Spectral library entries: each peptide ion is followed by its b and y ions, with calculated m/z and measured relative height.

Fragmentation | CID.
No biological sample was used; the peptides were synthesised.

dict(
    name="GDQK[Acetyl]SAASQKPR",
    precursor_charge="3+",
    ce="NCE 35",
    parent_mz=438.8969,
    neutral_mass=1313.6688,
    msms={173.056: (7, "b2"), 272.172: (3, "y2"), 301.114: (4, "b3"), 308.182: (11, "y5++"), 343.701: (9, "y6++"), 379.219: (12, "y7++"), 400.267: (2, "y3"), 422.735: (100, "y8++"), 471.220: (12, "b4"), 507.788: (45, "y9++"), 528.325: (2, "y4"), 558.252: (2, "b5"), 571.817: (22, "y10++"), 615.357: (1, "y5"), 629.289: (1, "b6"), 700.326: (1, "b7")}
)

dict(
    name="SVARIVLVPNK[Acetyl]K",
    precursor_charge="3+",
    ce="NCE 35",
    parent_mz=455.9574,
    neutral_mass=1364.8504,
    msms={147.113: (1, "y1"), 159.113: (2, "y2++"), 187.108: (2, "b2"), 264.169: (22, "b5++"), 264.661: (6, "y4++"), 313.703: (10, "b6++"), 370.245: (16, "b7++"), 414.246: (2, "b4"), 420.271: (100, "y7++"), 431.261: (2, "y3"), 528.314: (82, "y4"), 590.382: (17, "y10++"), 626.398: (7, "b6"), 627.382: (7, "y5"), 739.482: (17, "b7"), 740.466: (8, "y6"), 838.551: (10, "b8"), 839.535: (5, "y7")}
)

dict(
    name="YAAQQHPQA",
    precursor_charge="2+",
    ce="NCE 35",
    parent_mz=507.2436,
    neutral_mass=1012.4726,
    msms={226.616: (1, "y4++"), 235.108: (48, "b2"), 306.145: (13, "b3"), 315.166: (24, "y3"), 354.675: (1, "y6++"), 390.193: (29, "y7++"), 398.690: (2, "b7++"), 425.712: (7, "y8++"), 434.203: (21, "b4"), 452.225: (20, "y4"), 462.720: (31, "b8++"), 562.262: (14, "b5"), 580.284: (25, "y5"), 699.321: (24, "b6"), 708.342: (26, "y6"), 779.379: (100, "y7"), 796.374: (2, "b7"), 850.417: (10, "y8")}
)

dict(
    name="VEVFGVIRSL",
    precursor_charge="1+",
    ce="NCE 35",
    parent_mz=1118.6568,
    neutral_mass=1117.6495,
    msms={375.235: (3, "y3"), 488.319: (2, "y4"), 532.277: (7, "b5"), 631.345: (7, "b6"), 644.409: (5, "y6"), 744.429: (4, "b7"), 791.477: (3, "y7"), 890.546: (100, "y8"), 900.530: (28, "b8"), 987.562: (24, "b9")}
)

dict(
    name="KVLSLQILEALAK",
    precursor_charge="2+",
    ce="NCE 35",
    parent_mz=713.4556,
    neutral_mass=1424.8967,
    msms={218.150: (5, "y2"), 228.171: (3, "b2"), 331.234: (4, "y3"), 341.255: (7, "b3"), 402.271: (20, "y4"), 428.287: (6, "b4"), 499.816: (2, "y9++"), 512.824: (9, "b9++"), 531.314: (17, "y5"), 541.371: (22, "b5"), 548.342: (7, "b10++"), 599.874: (5, "y11++"), 604.884: (3, "b11++"), 640.403: (4, "b12++"), 644.398: (32, "y6"), 649.408: (3, "y12++"), 669.429: (14, "b6"), 757.482: (34, "y7"), 782.513: (20, "b7"), 885.540: (55, "y8"), 895.598: (15, "b8"), 998.624: (32, "y9"), 1024.640: (23, "b9"), 1085.656: (71, "y10"), 1095.677: (17, "b10"), 1198.741: (100, "y11"), 1208.761: (24, "b11"), 1279.798: (22, "b12"), 1297.809: (51, "y12")}
)

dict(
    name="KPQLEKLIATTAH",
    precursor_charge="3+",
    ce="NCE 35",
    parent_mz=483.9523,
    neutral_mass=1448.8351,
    msms={156.077: (18, "y1"), 215.108: (2, "y4++"), 226.155: (18, "b2"), 227.114: (19, "y2"), 234.152: (1, "b4++"), 298.674: (5, "b5++"), 307.169: (8, "y6++"), 328.162: (9, "y3"), 354.214: (15, "b3"), 362.721: (3, "b6++"), 363.711: (12, "y7++"), 419.263: (55, "b7++"), 427.758: (17, "y8++"), 429.209: (44, "y4"), 467.298: (68, "b4"), 475.805: (48, "b8++"), 492.280: (2, "y9++"), 500.246: (100, "y5"), 511.324: (17, "b9++"), 548.822: (7, "y10++"), 561.848: (12, "b10++"), 596.340: (33, "b5"), 612.372: (17, "b11++"), 613.330: (73, "y6"), 647.890: (24, "b12++"), 661.377: (47, "y12++"), 724.435: (57, "b6"), 726.414: (14, "y7"), 837.519: (14, "b7"), 854.509: (3, "y8")}
)

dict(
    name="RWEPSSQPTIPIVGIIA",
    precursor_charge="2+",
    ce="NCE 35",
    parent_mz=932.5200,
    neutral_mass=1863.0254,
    msms={472.313: (1, "y5"), 569.283: (14, "b4"), 585.397: (9, "y6"), 682.450: (6, "y7"), 696.867: (2, "b12++"), 743.347: (1, "b6"), 746.401: (8, "b13++"), 774.912: (22, "b14++"), 831.454: (100, "b15++"), 871.406: (2, "b7"), 887.996: (80, "b16++"), 896.582: (4, "y9"), 1182.590: (9, "b10"), 1279.643: (9, "b11"), 1295.757: (29, "y13"), 1392.727: (7, "b12"), 1491.795: (8, "b13"), 1548.817: (2, "b14"), 1661.901: (2, "b15")}
)

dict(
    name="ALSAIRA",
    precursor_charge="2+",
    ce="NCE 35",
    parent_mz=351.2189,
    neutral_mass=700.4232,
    msms={185.128: (36, "b2"), 272.160: (4, "b3"), 306.695: (9, "b6++"), 359.240: (7, "y3"), 430.277: (7, "y4"), 517.309: (100, "y5")}
)

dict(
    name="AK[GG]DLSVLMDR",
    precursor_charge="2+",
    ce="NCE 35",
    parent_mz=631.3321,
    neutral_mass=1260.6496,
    msms={290.146: (12, "y2"), 314.182: (23, "b2"), 315.166: (5, "b5++"), 317.173: (3, "y5++"), 360.689: (23, "y6++"), 417.231: (8, "y7++"), 421.186: (32, "y3"), 429.209: (28, "b3"), 474.745: (15, "y8++"), 534.270: (60, "y4"), 542.293: (31, "b4"), 544.276: (11, "b9++"), 595.814: (29, "y9++"), 720.371: (57, "y6"), 728.394: (29, "b6"), 833.455: (52, "y7"), 841.478: (23, "b7"), 948.482: (100, "y8"), 972.518: (12, "b8"), 1087.545: (12, "b9")}
)

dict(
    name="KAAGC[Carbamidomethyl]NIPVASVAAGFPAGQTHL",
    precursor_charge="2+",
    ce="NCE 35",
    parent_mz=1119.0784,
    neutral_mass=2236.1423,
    msms={370.208: (2, "y3"), 488.229: (3, "b5"), 498.267: (1, "y4"), 555.289: (7, "y5"), 584.811: (3, "y12++"), 602.271: (2, "b6"), 626.326: (3, "y6"), 684.359: (2, "b15++"), 715.356: (38, "b7"), 723.378: (54, "y7"), 812.408: (1, "b8"), 870.447: (10, "y8"), 911.477: (12, "b9"), 927.468: (27, "y9"), 955.483: (2, "y19++"), 982.514: (11, "b10"), 983.994: (3, "y20++"), 985.002: (2, "b21++"), 998.505: (25, "y10"), 1019.512: (2, "y21++"), 1053.531: (26, "b22++"), 1055.031: (6, "y22++"), 1069.542: (33, "y11"), 1168.611: (25, "y12"), 1239.651: (15, "b13"), 1255.643: (19, "y13"), 1310.688: (20, "b14"), 1326.680: (16, "y14"), 1367.710: (8, "b15"), 1425.749: (3, "y15"), 1514.778: (47, "b16"), 1522.801: (100, "y16"), 1611.831: (1, "b17"), 1635.885: (4, "y17"), 1682.868: (6, "b18"), 1739.890: (2, "b19"), 1749.928: (2, "y18"), 1867.948: (4, "b20"), 1966.980: (1, "y20"), 1968.996: (5, "b21")}
)

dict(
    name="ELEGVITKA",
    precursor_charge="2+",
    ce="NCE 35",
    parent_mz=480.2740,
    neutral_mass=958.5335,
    msms={218.150: (8, "y2"), 243.134: (3, "b2"), 319.198: (30, "y3"), 359.211: (5, "y7++"), 372.177: (2, "b3"), 432.282: (100, "y4"), 435.750: (19, "b8++"), 528.266: (8, "b5"), 531.350: (3, "y5"), 588.372: (22, "y6"), 641.350: (4, "b6"), 717.414: (11, "y7"), 742.398: (5, "b7")}
)

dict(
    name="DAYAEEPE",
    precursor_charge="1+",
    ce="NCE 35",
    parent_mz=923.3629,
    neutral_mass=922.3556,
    msms={350.135: (2, "b3"), 374.156: (2, "y3"), 421.172: (1, "b4"), 550.214: (4, "b5"), 574.235: (2, "y5"), 679.257: (100, "b6"), 737.299: (3, "y6"), 776.310: (17, "b7")}
)

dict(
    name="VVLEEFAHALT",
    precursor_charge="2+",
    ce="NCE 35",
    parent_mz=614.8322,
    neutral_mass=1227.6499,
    msms={199.144: (3, "b2"), 233.150: (1, "y2"), 312.228: (1, "b3"), 441.271: (4, "b4"), 463.243: (4, "b8++"), 498.761: (32, "b9++"), 512.283: (3, "y5"), 515.764: (7, "y9++"), 555.303: (100, "b10++"), 565.298: (1, "y10++"), 570.313: (5, "b5"), 659.351: (4, "y6"), 717.382: (2, "b6"), 788.394: (6, "y7"), 917.436: (4, "y8"), 925.478: (4, "b8"), 996.515: (50, "b9"), 1030.520: (10, "y9"), 1109.599: (25, "b10")}
)